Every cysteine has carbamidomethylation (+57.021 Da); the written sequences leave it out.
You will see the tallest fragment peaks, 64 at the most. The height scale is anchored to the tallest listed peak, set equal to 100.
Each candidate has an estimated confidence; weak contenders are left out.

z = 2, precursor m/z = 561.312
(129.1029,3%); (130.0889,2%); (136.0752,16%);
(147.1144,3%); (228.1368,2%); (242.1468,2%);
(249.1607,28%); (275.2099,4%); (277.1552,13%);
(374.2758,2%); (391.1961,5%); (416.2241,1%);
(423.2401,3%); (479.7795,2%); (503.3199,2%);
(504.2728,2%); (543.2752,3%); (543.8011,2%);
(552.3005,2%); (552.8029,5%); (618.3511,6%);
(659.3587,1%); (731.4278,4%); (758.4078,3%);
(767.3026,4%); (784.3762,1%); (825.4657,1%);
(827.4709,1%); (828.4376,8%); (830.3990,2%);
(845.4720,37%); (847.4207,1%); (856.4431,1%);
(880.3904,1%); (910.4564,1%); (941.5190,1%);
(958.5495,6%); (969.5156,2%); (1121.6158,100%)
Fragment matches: y_1 +K = 147.11, y_2 +K = 275.21, y_3 +V = 374.28, y_4 +E = 503.32, y_5 +D = 618.35, y_6 +L = 731.43, y_7 +N = 845.47, y_7++ = 423.24, y_8 +L = 958.55, y_8++ = 479.78, b_2 +YL = 277.16, b_3 +N = 391.20, b_4 +L = 504.27, b_7 +DEV = 847.42, y_1-H2O = 129.10, y_7-H2O = 827.47, y_7-NH3 = 828.44, y_8-NH3 = 941.52, b_7-NH3 = 830.40, a_2 = 249.16, parent-H2O++ = 552.30, parent-NH3++ = 552.80, parent = 1121.62, Imm-Y = 136.08
Suggested sequence: YLNLDEVKK
Match confidence: near certain, 99%
Mods: none; Theoretical neutral mass: 1120.6128 Da; Share of listed intensity explained: 90%; Backbone bonds with an ion: 8 of 8; Precursor neutral mass: 1120.609 Da; Order taken from the database: none

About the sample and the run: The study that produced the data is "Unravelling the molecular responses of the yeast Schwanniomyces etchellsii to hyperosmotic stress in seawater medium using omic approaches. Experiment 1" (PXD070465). Enzyme: trypsin. Source instrument: TripleTOF 6600+.